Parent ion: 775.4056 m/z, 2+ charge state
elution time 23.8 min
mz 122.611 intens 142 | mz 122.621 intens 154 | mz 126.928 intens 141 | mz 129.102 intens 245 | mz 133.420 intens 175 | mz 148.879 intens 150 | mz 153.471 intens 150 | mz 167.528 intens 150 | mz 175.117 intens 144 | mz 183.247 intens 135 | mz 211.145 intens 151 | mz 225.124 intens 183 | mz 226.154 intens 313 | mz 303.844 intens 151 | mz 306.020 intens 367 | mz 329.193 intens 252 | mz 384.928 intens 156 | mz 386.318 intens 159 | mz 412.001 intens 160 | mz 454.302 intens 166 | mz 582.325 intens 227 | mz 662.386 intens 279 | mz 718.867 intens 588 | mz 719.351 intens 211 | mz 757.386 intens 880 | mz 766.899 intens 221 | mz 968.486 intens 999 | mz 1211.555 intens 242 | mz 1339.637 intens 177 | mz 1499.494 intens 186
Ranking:
  LPKNEPQNATGAPGR	very likely, 90%
Mods: none | Protein: Ras-related protein Rab-5C (RAB5C, P51148) | Location: 182-196 | Organism: Homo sapiens | Measured neutral mass: 1548.797 Da
Marked peaks: 175.117 = y1 | 329.193 = y3 | 968.486 = y10 | 718.867 = y14++ | 211.145 = b2 | 582.325 = b5 | 766.899 = precursor-NH3++

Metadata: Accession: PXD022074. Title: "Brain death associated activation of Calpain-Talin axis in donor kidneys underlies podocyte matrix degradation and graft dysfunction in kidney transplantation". Sample source (organism): Homo sapiens. Experimental condition: run type: fraction series; material: kidney cortex biopsy, pooled; fraction: gel slice 19. Protein cleavage by trypsin. The mass spectrometer used for acquisition was Q Exactive HF.